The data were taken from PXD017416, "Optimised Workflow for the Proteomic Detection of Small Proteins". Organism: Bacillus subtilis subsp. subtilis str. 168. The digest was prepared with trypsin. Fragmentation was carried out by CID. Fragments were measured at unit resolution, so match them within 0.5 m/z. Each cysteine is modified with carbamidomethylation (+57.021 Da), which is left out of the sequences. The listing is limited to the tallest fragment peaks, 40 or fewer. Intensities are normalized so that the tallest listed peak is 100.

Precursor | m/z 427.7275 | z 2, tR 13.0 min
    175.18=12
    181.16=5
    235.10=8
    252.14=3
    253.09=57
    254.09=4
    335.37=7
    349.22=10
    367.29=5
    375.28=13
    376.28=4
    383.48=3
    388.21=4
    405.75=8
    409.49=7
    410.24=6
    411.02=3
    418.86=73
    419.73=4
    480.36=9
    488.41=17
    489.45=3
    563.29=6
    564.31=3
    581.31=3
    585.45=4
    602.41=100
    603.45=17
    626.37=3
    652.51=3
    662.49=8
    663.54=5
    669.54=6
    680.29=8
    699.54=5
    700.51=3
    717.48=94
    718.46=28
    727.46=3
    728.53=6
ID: HDNITVR
ID confidence: very strong
Calculated mass: 853.4406 Da
Mass error: -0.2 ppm
Matched intensity: 83%
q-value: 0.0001
Species: Bacillus subtilis
Neutral mass: 853.440 Da
Identified fragments: y1 at 175.18; b2-18 at 235.10; b2 at 253.09; b3-18 at 349.22; b3 at 367.29; y3 at 375.28; y3 isotope at 376.28; prec-18^2+ at 418.86; b4 at 480.36; y4 at 488.41; y4 isotope at 489.45; b5-18 at 563.29; b5 at 581.31; y5-17 at 585.45; y5 at 602.41; y5 isotope at 603.45; b6 at 680.29; y6 at 717.48; y6 isotope at 718.46